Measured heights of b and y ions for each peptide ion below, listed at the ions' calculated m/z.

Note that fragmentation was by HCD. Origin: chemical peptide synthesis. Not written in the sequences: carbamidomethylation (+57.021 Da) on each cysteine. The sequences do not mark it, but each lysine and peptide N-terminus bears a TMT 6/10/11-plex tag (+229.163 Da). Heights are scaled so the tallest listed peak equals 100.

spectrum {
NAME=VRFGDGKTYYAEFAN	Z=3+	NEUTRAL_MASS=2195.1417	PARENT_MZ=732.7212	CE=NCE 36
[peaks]
133.06(100) <y1>, 204.10(40) <y2>, 243.17(7) <b2++>, 329.24(7) <b1>, 351.17(7) <y3>
402.73(69) <b5++>, 485.34(6) <b2>, 609.87(7) <b7++>, 660.40(8) <b8++>, 741.93(21) <b9++>
804.46(36) <b5>, 823.46(25) <b10++>, 858.98(28) <b11++>, 923.50(62) <b12++>, 997.03(12) <b13++>
}

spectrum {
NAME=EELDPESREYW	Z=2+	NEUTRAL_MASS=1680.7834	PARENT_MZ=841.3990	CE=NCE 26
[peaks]
359.21(4) <b1>, 368.16(1) <y2>, 488.26(6) <b2>, 593.30(4) <b8++>, 601.34(4) <b3>
657.82(4) <b9++>, 716.37(91) <b4>, 739.35(7) <b10++>, 740.34(18) <y5>, 813.42(1) <b5>
942.46(15) <b6>, 966.43(100) <y7>, 1081.46(4) <y8>, 1194.54(3) <y9>, 1323.59(5) <y10>
}

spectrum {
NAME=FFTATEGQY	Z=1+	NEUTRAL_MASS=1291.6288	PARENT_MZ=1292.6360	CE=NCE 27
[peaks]
377.24(21) <b1>, 524.31(32) <b2>, 597.25(2) <y5>, 625.35(44) <b3>, 668.29(1) <y6>
696.39(61) <b4>, 769.34(1) <y7>, 797.44(55) <b5>, 916.40(6) <y8>, 926.48(100) <b6>
983.50(41) <b7>, 1111.56(91) <b8>
}